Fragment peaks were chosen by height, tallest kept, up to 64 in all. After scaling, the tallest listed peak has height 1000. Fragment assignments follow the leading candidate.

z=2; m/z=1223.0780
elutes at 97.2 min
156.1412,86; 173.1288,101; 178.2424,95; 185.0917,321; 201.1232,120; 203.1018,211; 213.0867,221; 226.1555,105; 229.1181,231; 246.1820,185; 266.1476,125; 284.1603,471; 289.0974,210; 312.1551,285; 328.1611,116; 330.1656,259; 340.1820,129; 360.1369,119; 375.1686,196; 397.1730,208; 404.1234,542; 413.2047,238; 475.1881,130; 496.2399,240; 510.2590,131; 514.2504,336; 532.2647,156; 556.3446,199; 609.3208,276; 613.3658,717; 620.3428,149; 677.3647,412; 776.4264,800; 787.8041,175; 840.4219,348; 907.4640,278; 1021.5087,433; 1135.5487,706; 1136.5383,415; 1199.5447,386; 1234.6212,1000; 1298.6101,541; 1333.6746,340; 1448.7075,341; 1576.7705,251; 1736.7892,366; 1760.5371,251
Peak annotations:
ion	m/z
b2-H2O	185.0917
b2	203.1018
y2	246.1820
b3-H2O	284.1603
internal TVE-H2O	312.1551
internal VNN	328.1611
internal TVE	330.1656
internal TLC(+57.02)	375.1686
internal C(+57.02)QD	404.1234
b4-H2O	413.2047
b5-H2O	514.2504
b5	532.2647
y6-CH4SO	556.3446
y7-CH4SO	613.3658
y6	620.3428
y7	677.3647
y8-CH4SO	776.4264
y8	840.4219
y9-CH4SO	907.4640
y10-CH4SO	1021.5087
y11-CH4SO	1135.5487
y11	1199.5447
y12-CH4SO	1234.6212
y12	1298.6101
y14-CH4SO	1448.7075
y15-CH4SO	1576.7705
Sequences that fit:
- TTVETLC(+57.02)QDVVNNMYGGGM(+15.99)IVK (fairly confident)
Mods: carbamidomethylation on C7 and oxidation on M19
Chemical formula: C102H169N27O36S3
Theoretical neutral mass: 2444.1386 Da
Precursor error: +1.2 ppm
Intensity explained: 71%
Backbone bonds with an ion: 8 of 21
Source protein: Uncharacterized protein (g.14810, A0A1B6EMM2)
Precursor neutral mass: 2444.141 Da

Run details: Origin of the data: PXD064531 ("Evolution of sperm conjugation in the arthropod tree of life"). Experimental condition: organism: Cuerna striata; material: spermatostyles (pooled from several males); extract: SDS-PAGE gel slice, in-gel tryptic digest; fraction: gel slice 3. Enzymatic digestion was performed using trypsin. Measured on Orbitrap Fusion Lumos.